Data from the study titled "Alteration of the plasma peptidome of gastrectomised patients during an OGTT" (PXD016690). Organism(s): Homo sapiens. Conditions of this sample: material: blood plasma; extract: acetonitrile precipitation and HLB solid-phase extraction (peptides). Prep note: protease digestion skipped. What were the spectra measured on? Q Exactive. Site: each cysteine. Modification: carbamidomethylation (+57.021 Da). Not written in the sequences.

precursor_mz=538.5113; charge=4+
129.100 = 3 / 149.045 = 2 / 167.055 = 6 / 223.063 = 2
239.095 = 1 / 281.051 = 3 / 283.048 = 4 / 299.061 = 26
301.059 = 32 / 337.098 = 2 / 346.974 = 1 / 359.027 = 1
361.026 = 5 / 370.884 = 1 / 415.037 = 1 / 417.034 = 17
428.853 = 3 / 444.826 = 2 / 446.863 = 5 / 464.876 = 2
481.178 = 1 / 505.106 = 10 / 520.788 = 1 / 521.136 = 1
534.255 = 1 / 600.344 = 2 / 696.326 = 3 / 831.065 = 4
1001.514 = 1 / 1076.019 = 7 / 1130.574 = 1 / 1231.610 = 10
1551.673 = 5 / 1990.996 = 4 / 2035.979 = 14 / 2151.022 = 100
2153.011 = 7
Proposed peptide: DRVTKCCTESLVNRRPC (90%)
Elemental formula: C84H147N31O29S3
Bond coverage: 6 of 16
Protein match: Albumin (ALB, P02768)
Protein positions: 495-511
Taxon: Homo sapiens
Measured neutral mass: 2150.016 Da
Residues the ladder does not order: R2-K5, S10-C17
Peaks accounted for: 1001.514 (y8), 1130.574 (y9), 1231.610 (y10), 696.326 (y11(2+)), 1551.673 (y12), 2035.979 (y16), 600.344 (b5), 534.255 (precursor-17(4+))